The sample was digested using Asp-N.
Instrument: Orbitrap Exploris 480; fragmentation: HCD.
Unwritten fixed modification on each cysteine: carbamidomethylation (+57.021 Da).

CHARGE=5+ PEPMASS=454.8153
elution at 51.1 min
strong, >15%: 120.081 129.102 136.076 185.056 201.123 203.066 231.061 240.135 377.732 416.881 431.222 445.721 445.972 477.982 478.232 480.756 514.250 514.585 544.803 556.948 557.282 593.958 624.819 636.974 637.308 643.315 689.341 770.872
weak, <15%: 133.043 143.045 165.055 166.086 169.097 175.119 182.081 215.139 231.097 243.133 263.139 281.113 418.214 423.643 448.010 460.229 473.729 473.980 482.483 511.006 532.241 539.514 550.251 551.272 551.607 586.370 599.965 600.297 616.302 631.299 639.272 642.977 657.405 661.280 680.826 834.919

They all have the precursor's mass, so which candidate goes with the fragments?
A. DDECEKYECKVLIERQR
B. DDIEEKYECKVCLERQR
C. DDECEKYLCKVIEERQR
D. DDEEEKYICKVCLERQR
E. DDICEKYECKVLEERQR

B, which is DDIEEKYECKVCLERQR. Tally of matched b and y ions: 2 for A, 14 for B, 2 for C, 7 for D and 3 for E.

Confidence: high, 99%
Matched peaks: [(175.119, "y1"), (431.222, "y6^2+"), (480.756, "y7^2+"), (544.803, "y8^2+"), (624.819, "y9^2+"), (416.881, "y9^3+"), (689.341, "y10^2+"), (770.872, "y11^2+"), (514.250, "y11^3+"), (834.919, "y12^2+"), (556.948, "y12^3+"), (599.965, "y13^3+"), (642.977, "y14^3+"), (231.061, "b2"), (616.302, "y9-NH3^2+"), (680.826, "y10-NH3^2+"), (203.066, "a2"), (550.251, "internal EEKY"), (133.043, "imm(C(cam))"), (136.076, "imm(Y)"), (514.585, "y11^3+ isotope"), (557.282, "y12^3+ isotope"), (600.297, "y13^3+ isotope"), (643.315, "y14^3+ isotope")]